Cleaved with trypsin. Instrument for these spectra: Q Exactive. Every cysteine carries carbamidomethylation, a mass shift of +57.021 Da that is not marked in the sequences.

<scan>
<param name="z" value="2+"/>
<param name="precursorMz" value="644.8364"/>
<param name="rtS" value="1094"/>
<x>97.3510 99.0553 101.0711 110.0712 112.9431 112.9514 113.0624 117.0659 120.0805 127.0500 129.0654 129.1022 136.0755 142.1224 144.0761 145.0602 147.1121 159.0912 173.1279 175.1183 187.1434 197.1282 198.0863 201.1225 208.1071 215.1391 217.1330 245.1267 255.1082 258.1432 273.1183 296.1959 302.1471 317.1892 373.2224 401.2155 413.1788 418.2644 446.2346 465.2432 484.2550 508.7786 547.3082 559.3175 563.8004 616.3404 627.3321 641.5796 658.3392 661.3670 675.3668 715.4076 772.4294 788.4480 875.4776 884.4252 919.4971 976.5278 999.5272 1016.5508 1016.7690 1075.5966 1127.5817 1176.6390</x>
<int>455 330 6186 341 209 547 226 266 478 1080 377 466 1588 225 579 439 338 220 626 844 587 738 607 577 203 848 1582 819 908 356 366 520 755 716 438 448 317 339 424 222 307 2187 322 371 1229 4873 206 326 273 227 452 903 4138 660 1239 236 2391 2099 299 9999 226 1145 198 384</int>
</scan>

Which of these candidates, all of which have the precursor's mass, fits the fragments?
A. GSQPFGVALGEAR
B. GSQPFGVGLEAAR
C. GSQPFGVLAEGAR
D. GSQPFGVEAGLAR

Best fit: B
Matches (b and y ions) = 9 for A, 12 for B, 9 for C and 9 for D.

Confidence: 99%
Peak identities: y1 at 175.1183 | y3 at 317.1892 | y4 at 446.2346 | y5 at 559.3175 | y6 at 616.3404 | y7 at 715.4076 | y8 at 772.4294 | y9 at 919.4971 | y10 at 1016.5508 | y10^2 at 508.7786 | b2 at 145.0602 | b3 at 273.1183 | y10-NH3 at 999.5272 | y11-NH3 at 1127.5817 | y11-H2O^2 at 563.8004 | b2-H2O at 127.0500 | b3-H2O at 255.1082 | a2 at 117.0659 | a3 at 245.1267 | internal PFG at 302.1471 | internal PFGV at 401.2155 | immonium Q at 101.0711 | immonium F at 120.0805
Another precursor seems to contribute: LTVTSLQETGLK [z=2] - y1 at 147.1121 | b2 at 215.1391 | y4 at 418.2644 | y5 at 547.3082 | y6 at 675.3668 | y7 at 788.4480 | y8 at 875.4776 | y9 at 976.5278 | y10 at 1075.5966 | y11 at 1176.6390